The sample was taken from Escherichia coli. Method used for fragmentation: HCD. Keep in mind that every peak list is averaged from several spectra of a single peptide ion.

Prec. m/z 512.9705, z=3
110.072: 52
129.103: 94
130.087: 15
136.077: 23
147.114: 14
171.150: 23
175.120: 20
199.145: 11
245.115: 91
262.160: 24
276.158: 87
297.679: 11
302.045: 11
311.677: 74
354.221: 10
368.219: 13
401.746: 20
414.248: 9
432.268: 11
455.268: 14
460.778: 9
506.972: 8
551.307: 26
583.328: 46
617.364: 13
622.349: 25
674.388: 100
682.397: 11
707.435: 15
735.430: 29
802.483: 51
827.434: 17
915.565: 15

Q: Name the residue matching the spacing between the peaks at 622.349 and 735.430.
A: Gap 113.081: leucine or isoleucine (L/I), residue mass 113.084.

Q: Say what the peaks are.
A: 110.072 immonium H, 175.120 y1, 276.158 b5^2+, 311.677 b6^2+, 368.219 b7^2+, 401.746 y7^2+, 414.248 b4, 432.268 b8^2+, 460.778 b9^2+, 506.972 precursor-H2O^3+, 551.307 b5, 617.364 y5, 622.349 b6, 674.388 y6, 682.397 y13-NH3^2+, 707.435 a7, 735.430 b7, 802.483 y7, 915.565 y8

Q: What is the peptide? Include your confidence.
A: {"RLSGHALKGSEIIR": "99%"}